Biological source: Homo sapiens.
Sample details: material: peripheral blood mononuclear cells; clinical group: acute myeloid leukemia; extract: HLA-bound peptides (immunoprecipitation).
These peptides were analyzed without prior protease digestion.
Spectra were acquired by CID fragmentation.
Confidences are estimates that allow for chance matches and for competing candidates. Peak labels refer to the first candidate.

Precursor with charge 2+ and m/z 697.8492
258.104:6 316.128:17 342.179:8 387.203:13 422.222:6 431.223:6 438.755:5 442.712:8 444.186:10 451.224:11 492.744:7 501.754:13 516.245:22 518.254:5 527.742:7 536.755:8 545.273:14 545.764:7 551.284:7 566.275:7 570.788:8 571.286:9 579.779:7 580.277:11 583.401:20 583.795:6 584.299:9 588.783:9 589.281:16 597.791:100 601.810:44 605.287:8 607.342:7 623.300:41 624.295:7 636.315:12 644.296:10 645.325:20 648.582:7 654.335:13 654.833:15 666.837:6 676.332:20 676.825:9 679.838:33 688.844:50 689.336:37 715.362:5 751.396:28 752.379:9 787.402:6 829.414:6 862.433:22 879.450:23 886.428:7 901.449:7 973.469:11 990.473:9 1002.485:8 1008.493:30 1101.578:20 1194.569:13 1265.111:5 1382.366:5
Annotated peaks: 422.222 (y4); 566.275 (y6 +GS); 623.300 (y7 +G); 751.396 (y8 +K); 879.450 (y9 +Q); 1008.493 (y10 +E); 1194.569 (y11 +W); 597.791 (y11++); 654.335 (y12++ +L); 387.203 (b3 +SLW); 516.245 (b4 +E); 644.296 (b5 +Q); 829.414 (b7 +KG); 886.428 (b8 +G); 973.469 (b9 +S); 1101.578 (b10 +K); 551.284 (b10++); 601.810 (b11++ +T); 645.325 (b12++ +S); 605.287 (y7-H2O); 862.433 (y9-NH3); 431.223 (y9-H2O++); 990.473 (y10-H2O); 588.783 (y11-H2O++); 589.281 (y11-NH3++); 636.315 (b12-H2O++); 688.844 (p-H2O++); 689.336 (p-NH3++); 316.128 (WE internal); 444.186 (WEQ internal); 654.833 (y12++ isotope)
First choice: SLWEQKGGSKTSS (prob. 99%)
PTMs: none
Elemental formula: C59H95N17O22
Calculated monoisotopic mass: 1393.6838 Da
Precursor error: +0.1 ppm
Matched intensity: 68%
Source protein: Lymphocyte-specific protein 1 (LSP1, P33241)
Position in protein: 295-307